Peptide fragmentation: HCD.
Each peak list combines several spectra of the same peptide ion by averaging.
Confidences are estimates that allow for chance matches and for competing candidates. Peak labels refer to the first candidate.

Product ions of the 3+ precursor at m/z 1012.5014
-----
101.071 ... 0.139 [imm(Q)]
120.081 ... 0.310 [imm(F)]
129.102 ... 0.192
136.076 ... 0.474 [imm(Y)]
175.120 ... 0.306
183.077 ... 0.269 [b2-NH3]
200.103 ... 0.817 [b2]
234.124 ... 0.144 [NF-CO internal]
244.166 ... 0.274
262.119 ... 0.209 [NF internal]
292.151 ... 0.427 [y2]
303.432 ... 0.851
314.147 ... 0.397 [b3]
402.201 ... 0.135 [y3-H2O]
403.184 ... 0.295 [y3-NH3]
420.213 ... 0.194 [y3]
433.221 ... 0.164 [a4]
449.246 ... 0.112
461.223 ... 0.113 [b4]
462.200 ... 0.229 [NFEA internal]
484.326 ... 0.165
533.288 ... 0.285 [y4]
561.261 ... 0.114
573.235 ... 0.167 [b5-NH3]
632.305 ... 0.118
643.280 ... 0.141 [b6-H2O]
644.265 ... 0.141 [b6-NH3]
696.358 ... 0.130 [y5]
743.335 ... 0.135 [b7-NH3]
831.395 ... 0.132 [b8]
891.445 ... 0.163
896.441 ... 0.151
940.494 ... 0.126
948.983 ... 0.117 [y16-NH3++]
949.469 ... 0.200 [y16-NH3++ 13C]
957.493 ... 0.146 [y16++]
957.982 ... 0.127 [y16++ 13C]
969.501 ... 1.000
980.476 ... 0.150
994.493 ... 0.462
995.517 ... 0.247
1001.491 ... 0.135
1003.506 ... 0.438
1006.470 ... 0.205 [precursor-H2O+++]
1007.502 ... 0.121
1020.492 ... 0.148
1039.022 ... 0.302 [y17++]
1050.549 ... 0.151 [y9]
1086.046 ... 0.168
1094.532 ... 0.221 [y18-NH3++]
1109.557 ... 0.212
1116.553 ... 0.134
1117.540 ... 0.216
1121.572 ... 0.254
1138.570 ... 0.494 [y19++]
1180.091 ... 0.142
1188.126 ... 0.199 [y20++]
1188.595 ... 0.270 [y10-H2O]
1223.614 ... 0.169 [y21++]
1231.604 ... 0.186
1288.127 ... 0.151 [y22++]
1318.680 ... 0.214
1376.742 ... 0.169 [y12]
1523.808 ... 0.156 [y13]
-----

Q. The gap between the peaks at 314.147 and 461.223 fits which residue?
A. Difference 147.076, in line with phenylalanine (F) (residue mass 147.068).

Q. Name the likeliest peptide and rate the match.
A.
1. AQNFEAVAQYQFDFGLRPSVAYLQSK(cm) | 99%

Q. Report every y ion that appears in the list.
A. y2, y3, y4, y5, y9, y12, y13, y16, y17, y19, y20, y21 and y22.

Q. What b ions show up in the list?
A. b2, b3, b4 and b8.